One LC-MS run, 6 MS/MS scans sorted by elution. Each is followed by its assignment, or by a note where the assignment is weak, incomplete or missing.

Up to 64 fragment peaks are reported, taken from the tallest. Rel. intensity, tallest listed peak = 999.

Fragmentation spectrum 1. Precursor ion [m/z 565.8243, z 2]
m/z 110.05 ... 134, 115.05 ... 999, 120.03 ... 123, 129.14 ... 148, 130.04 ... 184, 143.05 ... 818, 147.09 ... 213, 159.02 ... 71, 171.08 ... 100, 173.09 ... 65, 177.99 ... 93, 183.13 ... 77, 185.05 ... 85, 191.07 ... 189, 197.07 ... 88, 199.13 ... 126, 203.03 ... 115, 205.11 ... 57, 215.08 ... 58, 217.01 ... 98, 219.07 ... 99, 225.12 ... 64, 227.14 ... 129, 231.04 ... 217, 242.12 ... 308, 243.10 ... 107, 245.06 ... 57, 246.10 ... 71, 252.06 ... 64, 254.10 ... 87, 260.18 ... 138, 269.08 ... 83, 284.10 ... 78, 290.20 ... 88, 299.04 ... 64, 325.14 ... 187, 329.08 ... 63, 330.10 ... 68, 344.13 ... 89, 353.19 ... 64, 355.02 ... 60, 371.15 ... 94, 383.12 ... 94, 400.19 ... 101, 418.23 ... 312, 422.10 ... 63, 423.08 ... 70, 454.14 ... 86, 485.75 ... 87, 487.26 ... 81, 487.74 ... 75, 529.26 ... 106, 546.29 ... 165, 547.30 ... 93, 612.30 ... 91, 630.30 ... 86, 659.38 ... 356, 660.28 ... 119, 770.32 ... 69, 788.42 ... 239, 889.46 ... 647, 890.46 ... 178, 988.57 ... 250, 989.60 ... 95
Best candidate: [+43.0058]-VVTELQSALK
Chance of being right: 85%
Other possibilities: -
Modifications: carbamylation on the N-terminus; Theoretical neutral mass: 1129.6343 Da; Intensity explained: 61%
Fragment ions:
m/z 110.05 ... 134 = ?, 115.05 ... 999 = a1, 120.03 ... 123 = ?, 129.14 ... 148 = y1-H2O, 130.04 ... 184 = y1-NH3, 143.05 ... 818 = b1, 147.09 ... 213 = y1, 159.02 ... 71 = ?, 171.08 ... 100 = ?, 173.09 ... 65 = ?, 177.99 ... 93 = ?, 183.13 ... 77 = ?, 185.05 ... 85 = ?, 191.07 ... 189 = ?, 197.07 ... 88 = ?, 199.13 ... 126 = ?, 203.03 ... 115 = ?, 205.11 ... 57 = ?, 215.08 ... 58 = ?, 217.01 ... 98 = ?, 219.07 ... 99 = ?, 225.12 ... 64 = b2-NH3, 227.14 ... 129 = ?, 231.04 ... 217 = ?, 242.12 ... 308 = b2, 243.10 ... 107 = ?, 245.06 ... 57 = ?, 246.10 ... 71 = ?, 252.06 ... 64 = ?, 254.10 ... 87 = ?, 260.18 ... 138 = y2, 269.08 ... 83 = ?, 284.10 ... 78 = ?, 290.20 ... 88 = ?, 299.04 ... 64 = ?, 325.14 ... 187 = b3-H2O, 329.08 ... 63 = ?, 330.10 ... 68 = y6++, 344.13 ... 89 = ?, 353.19 ... 64 = ?, 355.02 ... 60 = ?, 371.15 ... 94 = ?, 383.12 ... 94 = ?, 400.19 ... 101 = y4-H2O, 418.23 ... 312 = y4, 422.10 ... 63 = ?, 423.08 ... 70 = ?, 454.14 ... 86 = b4-H2O, 485.75 ... 87 = ?, 487.26 ... 81 = ?, 487.74 ... 75 = ?, 529.26 ... 106 = y5-NH3, 546.29 ... 165 = y5, 547.30 ... 93 = ?, 612.30 ... 91 = ?, 630.30 ... 86 = ?, 659.38 ... 356 = y6, 660.28 ... 119 = y6 isotope, 770.32 ... 69 = y7-H2O, 788.42 ... 239 = y7, 889.46 ... 647 = y8, 890.46 ... 178 = y8 isotope, 988.57 ... 250 = y9, 989.60 ... 95 = y9 isotope

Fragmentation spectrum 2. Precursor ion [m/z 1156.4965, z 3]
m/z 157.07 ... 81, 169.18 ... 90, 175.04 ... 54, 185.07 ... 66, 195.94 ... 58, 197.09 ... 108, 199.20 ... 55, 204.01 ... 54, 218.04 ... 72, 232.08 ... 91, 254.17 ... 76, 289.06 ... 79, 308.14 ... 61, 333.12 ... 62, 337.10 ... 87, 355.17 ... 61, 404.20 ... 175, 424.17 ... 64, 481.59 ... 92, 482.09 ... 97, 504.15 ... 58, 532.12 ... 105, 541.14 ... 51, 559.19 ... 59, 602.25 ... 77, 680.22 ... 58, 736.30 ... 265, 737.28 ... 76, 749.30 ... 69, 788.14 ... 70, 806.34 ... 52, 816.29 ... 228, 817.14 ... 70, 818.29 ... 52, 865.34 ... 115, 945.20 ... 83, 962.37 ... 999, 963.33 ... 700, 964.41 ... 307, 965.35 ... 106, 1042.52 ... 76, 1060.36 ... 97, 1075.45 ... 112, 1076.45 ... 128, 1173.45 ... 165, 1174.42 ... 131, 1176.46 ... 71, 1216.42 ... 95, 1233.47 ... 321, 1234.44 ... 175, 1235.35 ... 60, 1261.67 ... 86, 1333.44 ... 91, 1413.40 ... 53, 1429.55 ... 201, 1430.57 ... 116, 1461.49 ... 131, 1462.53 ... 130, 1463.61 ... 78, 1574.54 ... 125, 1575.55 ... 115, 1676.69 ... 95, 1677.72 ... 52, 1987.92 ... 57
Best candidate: C[+39.9949]APGYFHFPLC[+57.0215]QLC[+57.0215]GC[+57.0215]SPVGTLPEGC[+57.0215]DATGR
Chance of being right: 70%
Other possibilities: -
Fragment ions:
m/z 157.07 ... 81 = y1-H2O, 169.18 ... 90 = ?, 175.04 ... 54 = y1, 185.07 ... 66 = b4++, 195.94 ... 58 = ?, 197.09 ... 108 = ?, 199.20 ... 55 = ?, 204.01 ... 54 = ?, 218.04 ... 72 = ?, 232.08 ... 91 = y2, 254.17 ... 76 = ?, 289.06 ... 79 = ?, 308.14 ... 61 = ?, 333.12 ... 62 = y3, 337.10 ... 87 = ?, 355.17 ... 61 = ?, 404.20 ... 175 = y4, 424.17 ... 64 = ?, 481.59 ... 92 = y9++, 482.09 ... 97 = ?, 504.15 ... 58 = a5, 532.12 ... 105 = b5, 541.14 ... 51 = ?, 559.19 ... 59 = ?, 602.25 ... 77 = ?, 680.22 ... 58 = ?, 736.30 ... 265 = y7, 737.28 ... 76 = y7 isotope, 749.30 ... 69 = ?, 788.14 ... 70 = ?, 806.34 ... 52 = ?, 816.29 ... 228 = b7, 817.14 ... 70 = b7 isotope, 818.29 ... 52 = ?, 865.34 ... 115 = y8, 945.20 ... 83 = ?, 962.37 ... 999 = y9, 963.33 ... 700 = ?, 964.41 ... 307 = ?, 965.35 ... 106 = ?, 1042.52 ... 76 = ?, 1060.36 ... 97 = b9, 1075.45 ... 112 = y10, 1076.45 ... 128 = ?, 1173.45 ... 165 = b10, 1174.42 ... 131 = b10 isotope, 1176.46 ... 71 = y11, 1216.42 ... 95 = y12-NH3, 1233.47 ... 321 = y12, 1234.44 ... 175 = y12 isotope, 1235.35 ... 60 = ?, 1261.67 ... 86 = ?, 1333.44 ... 91 = b11, 1413.40 ... 53 = ?, 1429.55 ... 201 = y14, 1430.57 ... 116 = y14 isotope, 1461.49 ... 131 = b12, 1462.53 ... 130 = b12 isotope, 1463.61 ... 78 = ?, 1574.54 ... 125 = b13, 1575.55 ... 115 = b13 isotope, 1676.69 ... 95 = y16, 1677.72 ... 52 = y16 isotope, 1987.92 ... 57 = ?

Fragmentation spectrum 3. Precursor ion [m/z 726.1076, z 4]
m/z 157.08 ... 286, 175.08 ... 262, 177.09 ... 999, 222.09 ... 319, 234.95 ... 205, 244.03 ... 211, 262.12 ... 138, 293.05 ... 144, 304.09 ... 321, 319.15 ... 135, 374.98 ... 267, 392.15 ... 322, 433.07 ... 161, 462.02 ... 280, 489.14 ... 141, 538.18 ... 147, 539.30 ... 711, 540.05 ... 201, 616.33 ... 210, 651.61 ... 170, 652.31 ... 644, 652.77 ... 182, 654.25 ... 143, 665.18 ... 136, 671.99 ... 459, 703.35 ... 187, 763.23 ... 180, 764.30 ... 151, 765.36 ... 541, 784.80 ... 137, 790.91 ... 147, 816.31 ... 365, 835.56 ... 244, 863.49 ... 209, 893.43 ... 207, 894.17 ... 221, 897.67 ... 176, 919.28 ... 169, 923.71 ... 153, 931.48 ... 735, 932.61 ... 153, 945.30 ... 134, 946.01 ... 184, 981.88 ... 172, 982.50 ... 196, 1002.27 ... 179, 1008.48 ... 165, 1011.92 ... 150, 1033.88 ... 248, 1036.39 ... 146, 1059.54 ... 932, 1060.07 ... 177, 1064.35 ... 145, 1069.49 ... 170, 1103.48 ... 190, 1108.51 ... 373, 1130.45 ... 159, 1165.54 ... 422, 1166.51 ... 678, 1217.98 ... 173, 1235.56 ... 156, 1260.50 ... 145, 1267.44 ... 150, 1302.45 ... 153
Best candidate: [+57.0215]-FC[+57.0215]ADRPFLFFIQHGNTGAILFC[+57.0215]GR
Chance of being right: 55%
Other possibilities: -
Fragment ions:
m/z 157.08 ... 286 = y1-H2O, 175.08 ... 262 = y1, 177.09 ... 999 = a1, 222.09 ... 319 = ?, 234.95 ... 205 = ?, 244.03 ... 211 = ?, 262.12 ... 138 = ?, 293.05 ... 144 = ?, 304.09 ... 321 = ?, 319.15 ... 135 = ?, 374.98 ... 267 = ?, 392.15 ... 322 = y3, 433.07 ... 161 = ?, 462.02 ... 280 = ?, 489.14 ... 141 = ?, 538.18 ... 147 = ?, 539.30 ... 711 = y4, 540.05 ... 201 = ?, 616.33 ... 210 = ?, 651.61 ... 170 = ?, 652.31 ... 644 = y5, 652.77 ... 182 = ?, 654.25 ... 143 = ?, 665.18 ... 136 = ?, 671.99 ... 459 = ?, 703.35 ... 187 = ?, 763.23 ... 180 = ?, 764.30 ... 151 = ?, 765.36 ... 541 = y6, 784.80 ... 137 = ?, 790.91 ... 147 = ?, 816.31 ... 365 = ?, 835.56 ... 244 = ?, 863.49 ... 209 = ?, 893.43 ... 207 = y8, 894.17 ... 221 = ?, 897.67 ... 176 = b14++, 919.28 ... 169 = y16++, 923.71 ... 153 = ?, 931.48 ... 735 = ?, 932.61 ... 153 = ?, 945.30 ... 134 = ?, 946.01 ... 184 = ?, 981.88 ... 172 = ?, 982.50 ... 196 = ?, 1002.27 ... 179 = ?, 1008.48 ... 165 = ?, 1011.92 ... 150 = ?, 1033.88 ... 248 = ?, 1036.39 ... 146 = ?, 1059.54 ... 932 = ?, 1060.07 ... 177 = b18-H2O++, 1064.35 ... 145 = b8, 1069.49 ... 170 = b18++, 1103.48 ... 190 = ?, 1108.51 ... 373 = y10, 1130.45 ... 159 = ?, 1165.54 ... 422 = y11, 1166.51 ... 678 = ?, 1217.98 ... 173 = ?, 1235.56 ... 156 = ?, 1260.50 ... 145 = ?, 1267.44 ... 150 = ?, 1302.45 ... 153 = ?

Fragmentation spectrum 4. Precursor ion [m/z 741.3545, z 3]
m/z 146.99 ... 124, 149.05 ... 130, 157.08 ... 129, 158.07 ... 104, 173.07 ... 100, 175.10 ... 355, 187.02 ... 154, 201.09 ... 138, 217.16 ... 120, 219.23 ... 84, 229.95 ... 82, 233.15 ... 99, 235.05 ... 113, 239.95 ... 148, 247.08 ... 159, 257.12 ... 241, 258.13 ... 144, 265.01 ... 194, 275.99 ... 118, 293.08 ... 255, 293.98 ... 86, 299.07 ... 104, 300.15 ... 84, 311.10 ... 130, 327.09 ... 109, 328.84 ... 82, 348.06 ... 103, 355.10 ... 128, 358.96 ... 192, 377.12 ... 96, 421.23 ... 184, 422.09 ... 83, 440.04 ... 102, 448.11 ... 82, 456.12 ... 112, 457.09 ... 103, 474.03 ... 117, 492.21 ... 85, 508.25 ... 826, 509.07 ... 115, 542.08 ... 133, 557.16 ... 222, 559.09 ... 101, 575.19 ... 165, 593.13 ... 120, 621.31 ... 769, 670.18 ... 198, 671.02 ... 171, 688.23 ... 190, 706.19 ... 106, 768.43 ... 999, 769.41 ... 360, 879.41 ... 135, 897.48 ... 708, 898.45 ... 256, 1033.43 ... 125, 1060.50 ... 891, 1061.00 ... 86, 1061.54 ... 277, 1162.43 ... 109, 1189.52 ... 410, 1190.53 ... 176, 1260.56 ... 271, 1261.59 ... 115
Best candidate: [+43.0058]-ESTMTLQQAEYEFLSFVR
Chance of being right: 35%
Other possibilities: -
Fragment ions:
m/z 146.99 ... 124 = ?, 149.05 ... 130 = ?, 157.08 ... 129 = y1-H2O, 158.07 ... 104 = ?, 173.07 ... 100 = b1, 175.10 ... 355 = y1, 187.02 ... 154 = ?, 201.09 ... 138 = ?, 217.16 ... 120 = ?, 219.23 ... 84 = ?, 229.95 ... 82 = ?, 233.15 ... 99 = ?, 235.05 ... 113 = ?, 239.95 ... 148 = ?, 247.08 ... 159 = ?, 257.12 ... 241 = y2-NH3, 258.13 ... 144 = ?, 265.01 ... 194 = ?, 275.99 ... 118 = ?, 293.08 ... 255 = ?, 293.98 ... 86 = ?, 299.07 ... 104 = ?, 300.15 ... 84 = ?, 311.10 ... 130 = ?, 327.09 ... 109 = ?, 328.84 ... 82 = ?, 348.06 ... 103 = ?, 355.10 ... 128 = ?, 358.96 ... 192 = ?, 377.12 ... 96 = ?, 421.23 ... 184 = y3, 422.09 ... 83 = ?, 440.04 ... 102 = ?, 448.11 ... 82 = ?, 456.12 ... 112 = ?, 457.09 ... 103 = ?, 474.03 ... 117 = ?, 492.21 ... 85 = b4, 508.25 ... 826 = y4, 509.07 ... 115 = y4 isotope, 542.08 ... 133 = ?, 557.16 ... 222 = ?, 559.09 ... 101 = ?, 575.19 ... 165 = b5-H2O, 593.13 ... 120 = b5, 621.31 ... 769 = y5, 670.18 ... 198 = ?, 671.02 ... 171 = ?, 688.23 ... 190 = b6-H2O, 706.19 ... 106 = b6, 768.43 ... 999 = y6, 769.41 ... 360 = y6 isotope, 879.41 ... 135 = y7-H2O, 897.48 ... 708 = y7, 898.45 ... 256 = y7 isotope, 1033.43 ... 125 = b9, 1060.50 ... 891 = y8, 1061.00 ... 86 = ?, 1061.54 ... 277 = ?, 1162.43 ... 109 = b10, 1189.52 ... 410 = y9, 1190.53 ... 176 = y9 isotope, 1260.56 ... 271 = y10, 1261.59 ... 115 = y10 isotope

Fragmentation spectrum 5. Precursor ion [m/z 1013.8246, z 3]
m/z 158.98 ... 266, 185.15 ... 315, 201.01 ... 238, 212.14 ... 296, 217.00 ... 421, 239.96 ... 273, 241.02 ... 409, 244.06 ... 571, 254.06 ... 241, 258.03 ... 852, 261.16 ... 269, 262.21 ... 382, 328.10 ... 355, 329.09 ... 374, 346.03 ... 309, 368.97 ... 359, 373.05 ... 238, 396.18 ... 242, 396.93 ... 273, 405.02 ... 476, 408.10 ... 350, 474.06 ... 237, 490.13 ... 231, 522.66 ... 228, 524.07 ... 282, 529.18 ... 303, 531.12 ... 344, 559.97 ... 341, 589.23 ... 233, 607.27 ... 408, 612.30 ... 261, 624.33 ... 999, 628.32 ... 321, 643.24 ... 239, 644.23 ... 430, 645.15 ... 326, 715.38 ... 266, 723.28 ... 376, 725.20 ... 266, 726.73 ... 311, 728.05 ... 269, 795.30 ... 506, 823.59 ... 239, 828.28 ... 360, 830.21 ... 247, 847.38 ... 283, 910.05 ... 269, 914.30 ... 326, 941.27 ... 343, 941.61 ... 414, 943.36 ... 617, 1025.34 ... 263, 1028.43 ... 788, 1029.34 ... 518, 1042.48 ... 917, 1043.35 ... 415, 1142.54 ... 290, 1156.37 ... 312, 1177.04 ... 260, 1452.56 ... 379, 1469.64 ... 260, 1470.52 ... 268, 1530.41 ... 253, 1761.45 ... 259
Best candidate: [+43.0058]-LLGGLMEADVNEEGVQEALSFAVSEFNK
Chance of being right: 55%
Other possibilities: -
Fragment ions:
m/z 158.98 ... 266 = ?, 185.15 ... 315 = ?, 201.01 ... 238 = ?, 212.14 ... 296 = ?, 217.00 ... 421 = ?, 239.96 ... 273 = ?, 241.02 ... 409 = ?, 244.06 ... 571 = ?, 254.06 ... 241 = ?, 258.03 ... 852 = ?, 261.16 ... 269 = y2, 262.21 ... 382 = ?, 328.10 ... 355 = ?, 329.09 ... 374 = ?, 346.03 ... 309 = ?, 368.97 ... 359 = ?, 373.05 ... 238 = ?, 396.18 ... 242 = ?, 396.93 ... 273 = ?, 405.02 ... 476 = ?, 408.10 ... 350 = y3, 474.06 ... 237 = ?, 490.13 ... 231 = ?, 522.66 ... 228 = ?, 524.07 ... 282 = ?, 529.18 ... 303 = ?, 531.12 ... 344 = ?, 559.97 ... 341 = ?, 589.23 ... 233 = ?, 607.27 ... 408 = ?, 612.30 ... 261 = ?, 624.33 ... 999 = y5, 628.32 ... 321 = b6, 643.24 ... 239 = b12++, 644.23 ... 430 = ?, 645.15 ... 326 = ?, 715.38 ... 266 = ?, 723.28 ... 376 = y6, 725.20 ... 266 = ?, 726.73 ... 311 = ?, 728.05 ... 269 = ?, 795.30 ... 506 = ?, 823.59 ... 239 = ?, 828.28 ... 360 = b8, 830.21 ... 247 = ?, 847.38 ... 283 = ?, 910.05 ... 269 = ?, 914.30 ... 326 = b17++, 941.27 ... 343 = ?, 941.61 ... 414 = y8, 943.36 ... 617 = b9, 1025.34 ... 263 = ?, 1028.43 ... 788 = y9, 1029.34 ... 518 = y9 isotope, 1042.48 ... 917 = b10, 1043.35 ... 415 = b10 isotope, 1142.54 ... 290 = y21++, 1156.37 ... 312 = b11, 1177.04 ... 260 = ?, 1452.56 ... 379 = ?, 1469.64 ... 260 = y13, 1470.52 ... 268 = y13 isotope, 1530.41 ... 253 = ?, 1761.45 ... 259 = ?

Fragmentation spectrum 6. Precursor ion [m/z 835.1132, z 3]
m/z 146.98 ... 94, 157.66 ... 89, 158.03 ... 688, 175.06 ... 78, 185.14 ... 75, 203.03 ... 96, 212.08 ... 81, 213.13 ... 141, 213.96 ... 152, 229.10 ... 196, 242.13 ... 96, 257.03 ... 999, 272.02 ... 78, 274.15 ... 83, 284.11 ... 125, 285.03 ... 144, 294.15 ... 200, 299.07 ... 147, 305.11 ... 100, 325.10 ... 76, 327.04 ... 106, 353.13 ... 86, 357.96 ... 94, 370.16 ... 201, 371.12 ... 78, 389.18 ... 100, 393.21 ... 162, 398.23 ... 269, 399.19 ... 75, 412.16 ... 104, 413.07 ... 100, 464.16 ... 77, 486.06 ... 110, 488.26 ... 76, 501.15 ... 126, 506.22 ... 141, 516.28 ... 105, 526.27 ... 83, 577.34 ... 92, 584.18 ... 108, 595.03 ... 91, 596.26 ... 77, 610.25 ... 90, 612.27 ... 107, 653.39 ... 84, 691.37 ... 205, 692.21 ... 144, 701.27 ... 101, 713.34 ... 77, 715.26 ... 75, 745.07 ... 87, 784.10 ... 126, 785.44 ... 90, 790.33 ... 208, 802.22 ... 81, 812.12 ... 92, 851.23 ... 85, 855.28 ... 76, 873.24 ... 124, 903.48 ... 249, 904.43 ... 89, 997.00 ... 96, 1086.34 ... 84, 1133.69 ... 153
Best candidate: [+43.0058]-NVLQPSSVDSQTAMVLVNAIVFK
Chance of being right: 90%
Other possibilities: -
Modifications: carbamylation on the N-terminus; Theoretical neutral mass: 2502.3152 Da; Intensity explained: 45%
Fragment ions:
m/z 146.98 ... 94 = y1, 157.66 ... 89 = ?, 158.03 ... 688 = b1, 175.06 ... 78 = ?, 185.14 ... 75 = ?, 203.03 ... 96 = ?, 212.08 ... 81 = ?, 213.13 ... 141 = ?, 213.96 ... 152 = ?, 229.10 ... 196 = a2, 242.13 ... 96 = ?, 257.03 ... 999 = b2, 272.02 ... 78 = ?, 274.15 ... 83 = ?, 284.11 ... 125 = ?, 285.03 ... 144 = ?, 294.15 ... 200 = y2, 299.07 ... 147 = ?, 305.11 ... 100 = ?, 325.10 ... 76 = ?, 327.04 ... 106 = ?, 353.13 ... 86 = b3-NH3, 357.96 ... 94 = ?, 370.16 ... 201 = b3, 371.12 ... 78 = ?, 389.18 ... 100 = ?, 393.21 ... 162 = y3, 398.23 ... 269 = ?, 399.19 ... 75 = ?, 412.16 ... 104 = ?, 413.07 ... 100 = ?, 464.16 ... 77 = ?, 486.06 ... 110 = ?, 488.26 ... 76 = y4-H2O, 501.15 ... 126 = ?, 506.22 ... 141 = y4, 516.28 ... 105 = ?, 526.27 ... 83 = ?, 577.34 ... 92 = y5, 584.18 ... 108 = ?, 595.03 ... 91 = ?, 596.26 ... 77 = ?, 610.25 ... 90 = ?, 612.27 ... 107 = ?, 653.39 ... 84 = y12++, 691.37 ... 205 = y6, 692.21 ... 144 = ?, 701.27 ... 101 = ?, 713.34 ... 77 = ?, 715.26 ... 75 = ?, 745.07 ... 87 = ?, 784.10 ... 126 = ?, 785.44 ... 90 = ?, 790.33 ... 208 = y7, 802.22 ... 81 = ?, 812.12 ... 92 = ?, 851.23 ... 85 = ?, 855.28 ... 76 = ?, 873.24 ... 124 = ?, 903.48 ... 249 = y8, 904.43 ... 89 = y8 isotope, 997.00 ... 96 = ?, 1086.34 ... 84 = ?, 1133.69 ... 153 = y10

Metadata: Proteolysis: trypsin. How were the ions fragmented? By HCD. Fragments were measured at unit resolution, so match them within 0.5 m/z.